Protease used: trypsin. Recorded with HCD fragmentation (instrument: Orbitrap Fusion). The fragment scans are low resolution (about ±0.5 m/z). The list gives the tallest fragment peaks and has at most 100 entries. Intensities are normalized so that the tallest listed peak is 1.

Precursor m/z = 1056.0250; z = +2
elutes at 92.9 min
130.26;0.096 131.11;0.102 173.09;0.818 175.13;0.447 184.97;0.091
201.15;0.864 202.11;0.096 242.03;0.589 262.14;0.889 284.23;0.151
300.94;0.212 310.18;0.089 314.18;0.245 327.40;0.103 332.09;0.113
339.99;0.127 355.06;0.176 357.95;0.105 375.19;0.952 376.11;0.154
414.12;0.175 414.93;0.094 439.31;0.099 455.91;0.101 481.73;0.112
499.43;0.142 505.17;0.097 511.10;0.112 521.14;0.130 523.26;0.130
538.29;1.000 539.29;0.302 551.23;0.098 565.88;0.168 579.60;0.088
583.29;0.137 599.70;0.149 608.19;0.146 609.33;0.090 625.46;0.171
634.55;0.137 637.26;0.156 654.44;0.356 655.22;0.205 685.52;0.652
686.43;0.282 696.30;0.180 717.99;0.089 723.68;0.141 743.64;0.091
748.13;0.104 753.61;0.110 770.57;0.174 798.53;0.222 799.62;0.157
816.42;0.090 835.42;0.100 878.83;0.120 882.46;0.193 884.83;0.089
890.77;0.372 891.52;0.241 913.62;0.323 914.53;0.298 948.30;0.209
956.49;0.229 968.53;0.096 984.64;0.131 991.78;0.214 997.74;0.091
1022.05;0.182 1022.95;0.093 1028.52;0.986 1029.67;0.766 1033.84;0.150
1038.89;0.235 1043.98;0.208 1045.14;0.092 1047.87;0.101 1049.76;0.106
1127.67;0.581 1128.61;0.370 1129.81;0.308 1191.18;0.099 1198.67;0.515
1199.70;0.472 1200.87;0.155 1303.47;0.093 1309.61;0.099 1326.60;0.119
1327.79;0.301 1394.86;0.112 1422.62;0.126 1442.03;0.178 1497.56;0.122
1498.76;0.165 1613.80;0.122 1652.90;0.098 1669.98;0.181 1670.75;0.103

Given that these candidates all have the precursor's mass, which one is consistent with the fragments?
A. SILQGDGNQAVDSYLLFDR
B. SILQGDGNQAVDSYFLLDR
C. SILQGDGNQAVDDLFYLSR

Selected: C, SILQGDGNQAVDDLFYLSR. Matching b and y ions: 14 for A, 14 for B and 19 for C.

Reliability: 99%
Annotation: 173.09 a2, 175.13 y1, 201.15 b2, 262.14 y2, 314.18 b3, 375.19 y3, 376.11 y3 isotope, 499.43 b5, 538.29 y4, 539.29 y4 isotope, 654.44 b7-NH3, 685.52 y5, 686.43 y5 isotope, 798.53 y6, 835.42 y15++, 913.62 y7, 984.64 b10, 1028.52 y8, 1029.67 y8 isotope, 1127.67 y9, 1128.61 y9 isotope, 1198.67 y10, 1199.70 y10 isotope, 1326.60 y11, 1669.98 y15